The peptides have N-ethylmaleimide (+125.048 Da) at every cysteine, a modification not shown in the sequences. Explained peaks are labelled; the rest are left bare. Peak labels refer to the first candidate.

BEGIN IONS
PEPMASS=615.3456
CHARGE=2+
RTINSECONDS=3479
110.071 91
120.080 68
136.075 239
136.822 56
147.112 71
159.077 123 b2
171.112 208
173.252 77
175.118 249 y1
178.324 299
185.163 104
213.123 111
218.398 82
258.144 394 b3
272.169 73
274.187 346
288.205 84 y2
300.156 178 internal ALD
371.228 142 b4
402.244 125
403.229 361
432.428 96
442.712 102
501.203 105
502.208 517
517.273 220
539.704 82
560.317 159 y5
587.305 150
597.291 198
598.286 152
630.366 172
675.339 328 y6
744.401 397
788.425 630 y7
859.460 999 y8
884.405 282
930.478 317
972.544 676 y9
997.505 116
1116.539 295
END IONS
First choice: SAVLALDNSALR (confident, 99%)
Modifications: none
Molecular formula: C52H92N16O18
Theoretical neutral mass: 1228.6776 Da
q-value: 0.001
Termini: one end was not made by the enzyme
Stretches of unproven order: S1-A2, N8-A10

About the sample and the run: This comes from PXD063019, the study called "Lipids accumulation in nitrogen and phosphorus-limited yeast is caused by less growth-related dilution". Species in the dataset: Yarrowia lipolytica and Rhodotorula toruloides. The sample: strain: IFO0880; material: cells; method: label-free data-dependent acquisition, Orbitrap Fusion Lumos. The proteins were cleaved with trypsin. Fragmentation method: HCD.